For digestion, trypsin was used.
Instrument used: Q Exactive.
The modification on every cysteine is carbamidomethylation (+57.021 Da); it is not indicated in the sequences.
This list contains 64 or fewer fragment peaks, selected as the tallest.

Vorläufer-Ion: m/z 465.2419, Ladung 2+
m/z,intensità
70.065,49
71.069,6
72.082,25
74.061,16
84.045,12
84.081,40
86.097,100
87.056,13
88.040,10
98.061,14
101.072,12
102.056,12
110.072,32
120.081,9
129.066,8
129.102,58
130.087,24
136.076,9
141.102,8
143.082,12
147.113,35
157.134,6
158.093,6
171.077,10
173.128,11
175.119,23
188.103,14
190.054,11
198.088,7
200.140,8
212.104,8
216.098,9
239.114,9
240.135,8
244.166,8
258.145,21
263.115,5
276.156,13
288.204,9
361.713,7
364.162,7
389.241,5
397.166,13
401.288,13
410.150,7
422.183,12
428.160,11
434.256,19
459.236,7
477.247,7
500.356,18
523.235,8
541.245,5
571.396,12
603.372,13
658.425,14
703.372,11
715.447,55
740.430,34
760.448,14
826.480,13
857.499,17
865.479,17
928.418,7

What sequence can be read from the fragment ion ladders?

Since the precursor at m/z 465.2419 has charge 2+, its neutral mass is 928.469 Da.

For the y series, read from the C-terminus and start from water plus a proton (19.018):
y1 147.113: +128.095 = K
y2 276.156: +129.043 = E
y3 389.241: +113.085 = L/I
y5 603.372: +214.131 = a gap that fits L/I + T (order open)
y6 740.430: +137.058 = H
Last y ion to whole peptide (MH+): 189.05 = M(+15.99) with the terminal +42.01

b series, read from the N-terminus, starting from a proton (1.007):
b1 190.054: +189.047 = M(+15.99) with the terminal +42.01
b3 428.160: +238.106 = a gap that fits H + T (order open)
b4 541.245: +113.085 = L/I
How far from the last b ion to MH+ minus water? 370.22 = a gap that this step does not resolve

From b 428.160, y 603.372 and the neutral mass: 101.05 = T

matched_peptide = [Acetyl]-M[Oxidation]HTILEK; calculated_mass = 928.469 Da. These steps cannot tell L from I.

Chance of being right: 0.99
Peaks accounted for: 86.097 is imm L/I, 129.102 is y1-H2O, 84.081 is imm K-NH3, 147.113 is y1, 740.430 is y6, 110.072 is imm H, 130.087 is y1-NH3, 258.145 is y2-H2O, 74.061 is imm T, 603.372 is y5, 276.156 is y2, 84.045 is imm E-H2O, 102.056 is imm E, 428.160 is b3, 190.054 is b1, 523.235 is b4-H2O, 361.713 is y6-H2O^2, 364.162 is b3-CH4SO, 477.247 is b4-CH4SO, 410.150 is b3-H2O, 389.241 is y3, 263.115 is b2-CH4SO, 541.245 is b4
Probable co-eluting peptide: NTGSAVIIR, charge 2, m/z 465.77; its peaks: 175.119 is y1, 216.098 is b2, 288.204 is y2, 401.288 is y3, 500.356 is y4, 571.396 is y5, 658.425 is y6, 715.447 is y7